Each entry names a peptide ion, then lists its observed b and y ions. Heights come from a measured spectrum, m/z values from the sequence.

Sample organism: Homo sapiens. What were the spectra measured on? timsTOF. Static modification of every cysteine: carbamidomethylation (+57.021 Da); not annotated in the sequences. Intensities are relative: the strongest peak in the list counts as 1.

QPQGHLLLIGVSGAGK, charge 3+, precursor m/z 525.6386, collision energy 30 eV
mass=275.171, height=0.47 y3
mass=332.193, height=0.35 y4
mass=387.716, height=0.53 b7++
mass=419.225, height=0.34 y5
mass=518.293, height=0.43 y6
mass=548.258, height=0.20 b5
mass=575.315, height=1.00 y7
mass=661.342, height=0.32 b6
mass=675.399, height=0.43 y14++
mass=688.399, height=0.44 y8
mass=723.925, height=0.35 y15++
mass=801.483, height=0.26 y9
mass=887.510, height=0.55 b8
mass=914.567, height=0.16 y10

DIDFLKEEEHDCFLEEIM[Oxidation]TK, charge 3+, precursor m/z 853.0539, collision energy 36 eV
mass=344.145, height=0.45 b3
mass=491.214, height=0.45 b4
mass=508.280, height=0.36 y4
mass=637.323, height=0.44 y5
mass=686.307, height=0.52 b11++
mass=766.322, height=0.62 b12++
mass=766.365, height=0.23 y6
mass=784.342, height=0.67 y12++
mass=839.856, height=0.63 b13++
mass=848.863, height=0.99 y13++
mass=861.435, height=0.15 b7
mass=879.449, height=0.30 y7
mass=977.432, height=1.00 y15++
mass=1025.441, height=0.64 b16++
mass=1026.518, height=0.40 y8
mass=1081.983, height=0.30 b17++
mass=1119.520, height=0.29 b9
mass=1165.022, height=0.47 y18++
mass=1438.634, height=0.18 y11

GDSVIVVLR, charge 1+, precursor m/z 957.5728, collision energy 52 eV
mass=472.240, height=0.79 b5
mass=486.340, height=1.00 y4
mass=571.309, height=0.37 b6
mass=599.424, height=0.98 y5
mass=670.377, height=0.88 b7
mass=785.524, height=0.54 y7

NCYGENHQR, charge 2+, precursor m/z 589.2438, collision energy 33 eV
mass=275.081, height=1.00 b2
mass=303.178, height=0.47 y2
mass=438.144, height=0.16 b3
mass=440.236, height=0.45 y3
mass=554.279, height=0.62 y4
mass=624.208, height=0.39 b5
mass=683.322, height=0.65 y5
mass=740.343, height=0.30 y6
mass=875.310, height=0.18 b7
mass=903.407, height=0.54 y7
mass=1063.437, height=0.70 y8

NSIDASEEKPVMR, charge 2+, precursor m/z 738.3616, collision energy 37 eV
mass=315.166, height=0.27 b3
mass=430.193, height=0.22 b4
mass=501.230, height=0.25 b5
mass=502.281, height=1.00 y4
mass=588.262, height=0.13 b6
mass=630.376, height=0.59 y5
mass=759.418, height=0.30 y6
mass=846.348, height=0.46 b8
mass=888.461, height=0.27 y7
mass=974.443, height=0.17 b9
mass=975.493, height=0.47 y8
mass=1046.530, height=0.21 y9
mass=1161.557, height=0.47 y10
mass=1170.564, height=0.21 b11

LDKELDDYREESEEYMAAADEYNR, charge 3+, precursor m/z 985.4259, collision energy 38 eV
mass=486.256, height=1.00 b4
mass=599.340, height=0.57 b5
mass=696.295, height=0.53 y5
mass=767.332, height=0.56 y6
mass=829.394, height=0.48 b7
mass=838.369, height=0.42 y7
mass=876.384, height=0.46 b14++
mass=909.406, height=0.75 y8
mass=957.916, height=0.88 b15++
mass=1023.436, height=0.39 b16++
mass=1094.473, height=0.71 b18++
mass=1187.505, height=0.87 b20++
mass=1203.510, height=0.31 y10

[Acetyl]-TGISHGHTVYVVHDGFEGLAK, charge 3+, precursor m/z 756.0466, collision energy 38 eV
mass=331.234, height=0.47 y3
mass=388.255, height=0.74 y4
mass=487.241, height=0.33 y9++
mass=517.298, height=0.56 y5
mass=536.775, height=0.51 y10++
mass=586.309, height=0.55 y11++
mass=664.366, height=0.21 y6
mass=715.862, height=0.42 b13++
mass=717.375, height=0.39 y13++
mass=721.388, height=1.00 y7
mass=767.899, height=0.22 y14++
mass=836.415, height=0.86 y8
mass=836.428, height=0.30 y15++
mass=864.939, height=0.42 y16++
mass=933.468, height=0.36 y17++
mass=939.942, height=0.34 b17++
mass=973.474, height=0.42 y9
mass=976.984, height=0.55 y18++
mass=1024.995, height=0.42 b19++
mass=1062.037, height=0.42 y20++
mass=1072.542, height=0.04 y10
mass=1095.522, height=0.10 b10
mass=1171.611, height=0.18 y11
mass=1334.674, height=0.14 y12
mass=1433.742, height=0.17 y13

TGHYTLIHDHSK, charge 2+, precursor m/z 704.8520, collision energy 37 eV
mass=296.135, height=0.65 b3
mass=371.204, height=0.86 y3
mass=459.199, height=0.92 b4
mass=486.231, height=1.00 y4
mass=560.246, height=0.76 b5
mass=623.290, height=0.89 y5
mass=673.330, height=0.68 b6
mass=736.374, height=0.92 y6
mass=786.414, height=0.83 b7
mass=950.505, height=0.42 y8
mass=1038.500, height=0.89 b9
mass=1113.569, height=0.69 y9
mass=1175.559, height=0.66 b10
mass=1307.649, height=0.51 y11

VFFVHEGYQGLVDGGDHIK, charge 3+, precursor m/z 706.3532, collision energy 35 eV
mass=247.144, height=0.16 b2
mass=371.180, height=0.17 y7++
mass=394.213, height=0.22 b3
mass=397.256, height=0.15 y3
mass=420.714, height=0.13 y8++
mass=493.281, height=0.10 b4
mass=505.767, height=0.46 y10++
mass=512.283, height=0.12 y4
mass=554.267, height=0.16 b9++
mass=569.304, height=0.26 y5
mass=569.796, height=0.12 y11++
mass=582.777, height=0.09 b10++
mass=626.326, height=0.25 y6
mass=630.340, height=0.15 b5
mass=639.319, height=0.11 b11++
mass=651.328, height=0.02 y12++
mass=679.839, height=0.20 y13++
mass=741.353, height=1.00 y7
mass=744.360, height=0.09 y14++
mass=759.382, height=0.33 b6
mass=812.889, height=0.36 y15++
mass=816.404, height=0.14 b7
mass=840.421, height=0.78 y8
mass=862.424, height=0.11 y16++
mass=929.431, height=0.02 b17++
mass=935.958, height=0.20 y17++
mass=953.505, height=0.11 y9
mass=979.467, height=0.34 b8
mass=1009.492, height=0.27 y18++
mass=1010.527, height=0.35 y10
mass=1107.526, height=0.11 b9
mass=1164.547, height=0.28 b10
mass=1277.631, height=0.14 b11
mass=1358.670, height=0.02 y13
mass=1376.700, height=0.08 b12
mass=1487.713, height=0.08 y14

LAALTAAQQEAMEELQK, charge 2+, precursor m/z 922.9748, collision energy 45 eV
mass=256.166, height=0.70 b3
mass=275.171, height=0.97 y2
mass=388.255, height=0.73 y3
mass=470.297, height=0.73 b5
mass=517.298, height=0.67 y4
mass=541.334, height=1.00 b6
mass=612.372, height=0.70 b7
mass=646.341, height=0.75 y5
mass=740.430, height=0.86 b8
mass=777.381, height=0.77 y6
mass=848.418, height=0.58 y7
mass=868.489, height=0.59 b9
mass=977.461, height=0.34 y8
mass=1105.519, height=0.84 y9
mass=1233.578, height=0.88 y10
mass=1304.615, height=0.60 y11
mass=1375.652, height=0.82 y12
mass=1476.700, height=0.70 y13

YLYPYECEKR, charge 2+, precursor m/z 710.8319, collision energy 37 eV
mass=277.155, height=1.00 b2
mass=303.214, height=0.63 y2
mass=592.287, height=0.91 y4
mass=721.330, height=0.83 y5
mass=829.377, height=0.50 b6
mass=884.393, height=0.63 y6
mass=981.446, height=0.81 y7
mass=1144.509, height=0.75 y8